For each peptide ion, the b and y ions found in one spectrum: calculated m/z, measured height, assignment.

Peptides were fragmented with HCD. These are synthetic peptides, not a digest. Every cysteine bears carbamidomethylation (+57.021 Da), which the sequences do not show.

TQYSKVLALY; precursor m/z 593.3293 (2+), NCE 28
• 230.114(100) "b2"
• 956.545(88) "y8"
• 891.493(81) "b8"
• 182.081(75) "y1"
• 295.165(38) "y2"
• 1004.578(35) "b9"
• 793.482(22) "y7"
• 820.456(22) "b7"
• 446.250(16) "b8^2"
• 393.177(11) "b3"
• 707.372(10) "b6"
• 502.792(7) "b9^2"
• 706.450(5) "y6"
• 366.202(4) "y3"
• 480.209(4) "b4"
• 608.304(4) "b5"
• 410.732(3) "b7^2"
• 542.805(3) "y9^2"

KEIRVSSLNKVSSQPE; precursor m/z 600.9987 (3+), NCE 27
• 245.113(100) "y2"
• 778.941(77) "b14^2"
• 627.880(6) "b11^2"
• 714.912(6) "b13^2"
• 836.947(6) "y15^2"
• 578.346(5) "b10^2"
• 514.298(4) "b9^2"
• 671.396(4) "b12^2"
• 148.060(3) "y1"
• 772.426(3) "y14^2"
• 1027.589(3) "b9"
• 457.277(2) "b8^2"
• 913.547(2) "b8"
• 713.430(1) "b6"
• 888.442(1) "y8"

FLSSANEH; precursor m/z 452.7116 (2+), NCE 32
• 644.263(100) "y6"
• 156.077(67) "y1"
• 285.119(19) "y2"
• 399.162(18) "y3"
• 557.231(18) "y5"
• 261.160(16) "b2"
• 470.199(16) "y4"
• 757.348(13) "y7"
• 348.192(3) "b3"